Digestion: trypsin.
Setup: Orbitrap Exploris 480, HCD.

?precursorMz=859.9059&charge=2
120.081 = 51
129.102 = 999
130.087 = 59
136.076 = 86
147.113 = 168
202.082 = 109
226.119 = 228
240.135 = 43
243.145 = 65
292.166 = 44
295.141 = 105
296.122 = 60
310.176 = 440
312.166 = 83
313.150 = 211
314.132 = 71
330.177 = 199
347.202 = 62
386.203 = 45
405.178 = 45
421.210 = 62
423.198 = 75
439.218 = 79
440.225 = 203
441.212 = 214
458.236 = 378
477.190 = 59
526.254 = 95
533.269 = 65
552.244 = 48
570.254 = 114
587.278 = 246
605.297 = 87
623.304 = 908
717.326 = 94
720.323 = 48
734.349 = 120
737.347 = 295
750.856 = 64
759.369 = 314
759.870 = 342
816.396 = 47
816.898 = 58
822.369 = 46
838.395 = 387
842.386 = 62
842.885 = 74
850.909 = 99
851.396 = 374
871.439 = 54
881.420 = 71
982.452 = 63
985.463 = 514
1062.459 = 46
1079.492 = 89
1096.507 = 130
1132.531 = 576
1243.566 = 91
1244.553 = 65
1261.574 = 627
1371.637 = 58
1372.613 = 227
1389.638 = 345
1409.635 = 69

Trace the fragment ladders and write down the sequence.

Given a precursor m/z of 859.9059 and a charge of 2+, the neutral mass equals 1717.797 Da.

With water plus a proton (19.018) as the starting point, the y ladder from the C-terminus reads:
y1 147.113: +128.095 = K
y2 310.176: +163.063 = Y
y3 439.218: +129.042 = E
y4 526.254: +87.036 = S
y5 623.304: +97.050 = P
y6 737.347: +114.043 = N
y7 838.395: +101.048 = T
y8 985.463: +147.068 = F
y9 1132.531: +147.068 = F
y10 1261.574: +129.043 = E
y11 1389.638: +128.064 = Q
MH+ - last y ion: 329.17 = an open gap

The b series is read from the N-terminus and starts from a proton (1.007):
b2 202.082: +201.075 = a gap that may be N + S (this step gives no order)
b3 330.177: +128.095 = K
b4 458.236: +128.059 = Q
b5 587.278: +129.042 = E
b6 734.349: +147.071 = F
b7 881.420: +147.071 = F
b9 1096.507: +215.087 = a gap that may be N + T, or Q + S (this step gives no order)
b? 1409.635: +313.128 = an open gap
Step from the final b ion to the whole peptide (MH+ - H2O): 291.16 = a gap that may be K + Y (this step gives no order)

Putting the steps together: (201.075 Da)KQEFFTNPSEYK. This is not a full sequence.

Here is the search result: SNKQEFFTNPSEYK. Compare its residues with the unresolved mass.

- SN: calculated 201.075, observed 201.075
Its calculated mass is 1717.795 Da, and the precursor gives 1717.797.

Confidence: 99%
Marked peaks: y1-H2O = 129.10, y5 = 623.30, y10 = 1261.57, y9 = 1132.53, y8 = 985.46, y2 = 310.18, y7 = 838.40, b4 = 458.24, precursor-NH3++ = 851.40, y11 = 1389.64, y12++ M+1 = 759.87, y12++ = 759.37, y6 = 737.35, b5 = 587.28, y11-NH3 = 1372.61, b7++ = 441.21, b3-NH3 = 313.15, b4-H2O = 440.23, b3 = 330.18, y1 = 147.11, b9 = 1096.51, b6 = 734.35, b5-NH3 = 570.25, b2 = 202.08, y4 = 526.25, b6-NH3 = 717.33, y10-H2O = 1243.57, y5-H2O = 605.30, Y immonium = 136.08, b3-H2O = 312.17, y3 = 439.22, internal-PSE = 314.13, b7 = 881.42, b12 = 1409.64, internal-KQEF = 533.27, y10-NH3 = 1244.55, internal-NK = 243.15, y12-NH3++ = 750.86, y3-H2O = 421.21, internal-PSE-H2O = 296.12, y1-NH3 = 130.09, y13++ M+1 = 816.90, F immonium = 120.08, y6-NH3 = 720.32, internal-QEFF = 552.24, y13++ = 816.40, internal-KQE = 386.20, internal-QEF = 405.18, y2-H2O = 292.17